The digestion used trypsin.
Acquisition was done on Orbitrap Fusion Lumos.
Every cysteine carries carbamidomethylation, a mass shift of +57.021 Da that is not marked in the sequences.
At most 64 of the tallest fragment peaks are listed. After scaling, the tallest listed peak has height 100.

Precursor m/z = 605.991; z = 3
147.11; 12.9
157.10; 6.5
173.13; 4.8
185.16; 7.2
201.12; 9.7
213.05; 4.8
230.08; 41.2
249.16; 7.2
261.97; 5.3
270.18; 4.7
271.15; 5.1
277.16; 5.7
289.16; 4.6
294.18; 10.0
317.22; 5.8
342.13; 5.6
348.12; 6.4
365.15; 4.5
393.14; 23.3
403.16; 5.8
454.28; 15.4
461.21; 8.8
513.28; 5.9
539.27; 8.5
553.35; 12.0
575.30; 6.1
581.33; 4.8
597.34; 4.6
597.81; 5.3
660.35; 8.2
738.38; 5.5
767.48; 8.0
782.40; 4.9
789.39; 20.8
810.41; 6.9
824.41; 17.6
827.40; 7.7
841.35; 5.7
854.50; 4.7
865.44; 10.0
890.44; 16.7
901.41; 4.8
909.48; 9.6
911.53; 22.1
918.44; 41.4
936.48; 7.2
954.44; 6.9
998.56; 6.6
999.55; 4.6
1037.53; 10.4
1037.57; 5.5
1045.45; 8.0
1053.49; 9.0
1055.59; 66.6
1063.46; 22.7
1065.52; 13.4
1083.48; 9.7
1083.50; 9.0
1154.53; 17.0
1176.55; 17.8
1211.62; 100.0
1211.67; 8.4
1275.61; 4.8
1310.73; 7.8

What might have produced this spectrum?
DNYIVGVGSGSTIVHAVK
Conf.: 99%
Close rivals: none found

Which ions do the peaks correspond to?
147.11 → y1
213.05 → b2-NH3
230.08 → b2
270.18 → int IVG
317.22 → y3
365.15 → a3
393.14 → b3
454.28 → y4
553.35 → y5
597.34 → y13-H2O++
767.48 → y7
854.50 → y8
911.53 → y9
998.56 → y10
1037.57 → y11-H2O
1055.59 → y11
1211.67 → y13
1310.73 → y14

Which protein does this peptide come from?
ribose-5-phosphate isomerase (g.4224, A0A1B6ELL0, Cuerna arida), residues 59 to 76.

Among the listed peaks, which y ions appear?
y1, y3, y4, y5, y7, y8, y9, y10, y11, y13 and y14.